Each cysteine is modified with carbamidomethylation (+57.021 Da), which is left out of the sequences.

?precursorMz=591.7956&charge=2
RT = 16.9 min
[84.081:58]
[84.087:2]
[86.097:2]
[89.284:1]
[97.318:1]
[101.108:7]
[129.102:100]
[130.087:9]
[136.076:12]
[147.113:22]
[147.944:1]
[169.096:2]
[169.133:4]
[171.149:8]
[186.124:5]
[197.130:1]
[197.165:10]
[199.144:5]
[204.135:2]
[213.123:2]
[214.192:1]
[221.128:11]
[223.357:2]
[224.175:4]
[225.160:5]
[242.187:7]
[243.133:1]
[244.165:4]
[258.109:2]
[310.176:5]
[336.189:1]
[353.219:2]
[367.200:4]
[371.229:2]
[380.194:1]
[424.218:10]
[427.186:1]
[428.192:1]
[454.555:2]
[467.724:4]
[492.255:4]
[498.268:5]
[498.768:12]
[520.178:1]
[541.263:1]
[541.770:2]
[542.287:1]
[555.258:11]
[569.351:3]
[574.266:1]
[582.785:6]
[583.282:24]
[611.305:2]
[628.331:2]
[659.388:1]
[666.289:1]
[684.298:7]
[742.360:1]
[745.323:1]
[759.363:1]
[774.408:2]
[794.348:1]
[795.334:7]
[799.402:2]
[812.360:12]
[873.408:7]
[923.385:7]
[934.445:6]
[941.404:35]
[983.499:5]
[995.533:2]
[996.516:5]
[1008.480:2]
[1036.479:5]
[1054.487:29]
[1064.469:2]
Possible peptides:
- KLEQEMGGYK, 99%
Modified residues: none
Chemical formula: C51H83N13O17S
Cleavages seen: 9 of 9
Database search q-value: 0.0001
From protein: Myosin heavy chain, muscle (PSYICH_LOCUS1747, A0A9P0CBR1)
Order taken from the database: none
Identified fragments:
y1: 147.113
y2: 310.176
y3: 367.200
y4: 424.218
y5: 555.258
y6: 684.298
y7: 812.360
y8: 941.404
y9: 1054.487
b2: 242.187
b3: 371.229
b5: 628.331
b6: 759.363
b6²⁺: 380.194
b8: 873.408
b9: 1036.479
y1-H2O: 129.102
y1-NH3: 130.087
y6-H2O: 666.289
y7-H2O: 794.348
y7-NH3: 795.334
y8-H2O: 923.385
b2-H2O: 224.175
b2-NH3: 225.160
b3-H2O: 353.219
b5-NH3: 611.305
a1: 101.108
a2: 214.192
a9: 1008.480
parent-H2O²⁺: 582.785
parent-NH3²⁺: 583.282
internal LE: 243.133
internal EQ: 258.109
immonium K-NH3: 84.081
immonium L/I: 86.097
immonium Y: 136.076

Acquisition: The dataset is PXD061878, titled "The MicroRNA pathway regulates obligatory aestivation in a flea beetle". Species sampled: Psylliodes chrysocephalus. Experimental condition: material: whole body, adult females (pool of 4). Digestion: trypsin. Measured on Q Exactive (HCD).